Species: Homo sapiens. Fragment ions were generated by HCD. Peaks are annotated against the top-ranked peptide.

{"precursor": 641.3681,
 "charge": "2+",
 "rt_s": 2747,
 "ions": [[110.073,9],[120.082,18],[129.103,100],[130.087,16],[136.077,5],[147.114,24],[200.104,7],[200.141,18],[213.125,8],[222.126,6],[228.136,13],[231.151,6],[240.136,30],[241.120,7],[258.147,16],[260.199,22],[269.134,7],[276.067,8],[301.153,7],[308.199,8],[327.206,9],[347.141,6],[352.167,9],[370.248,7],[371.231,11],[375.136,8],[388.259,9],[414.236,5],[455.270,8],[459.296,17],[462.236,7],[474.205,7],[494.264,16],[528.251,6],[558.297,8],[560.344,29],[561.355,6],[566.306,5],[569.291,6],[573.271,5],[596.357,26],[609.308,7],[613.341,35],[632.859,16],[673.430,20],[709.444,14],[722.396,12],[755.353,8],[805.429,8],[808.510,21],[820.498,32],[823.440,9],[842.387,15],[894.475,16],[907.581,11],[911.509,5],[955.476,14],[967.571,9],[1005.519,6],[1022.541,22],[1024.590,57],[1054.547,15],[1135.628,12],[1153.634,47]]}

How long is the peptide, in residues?
11 residues.

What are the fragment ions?
147.114,y1 +K
260.199,y2 +L
388.259,y3 +Q
459.296,y4 +A
560.344,y5 +T
673.430,y6 +L
820.498,y7 +F
967.571,y8 +F
1024.590,y9 +G
1153.634,y10 +E
258.147,b2 +KE
462.236,b4 +GF
609.308,b5 +F
722.396,b6 +L
823.440,b7 +T
894.475,b8 +A
1022.541,b9 +Q
1135.628,b10 +L
129.103,y1-H2O
130.087,y1-NH3
370.248,y3-H2O
371.231,y3-NH3
240.136,b2-H2O
241.120,b2-NH3
805.429,b7-H2O
1005.519,b9-NH3
632.859,precursor-NH3²⁺
200.104,int AQ
301.153,int TAQ
352.167,int GFF
414.236,int LTAQ
120.082,F immonium

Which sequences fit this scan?
KEGFFLTAQLK (99%)

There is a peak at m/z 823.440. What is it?
Identity of m/z 823.440: b7 - the first 7 residues (KEGFFLT), charge 1+.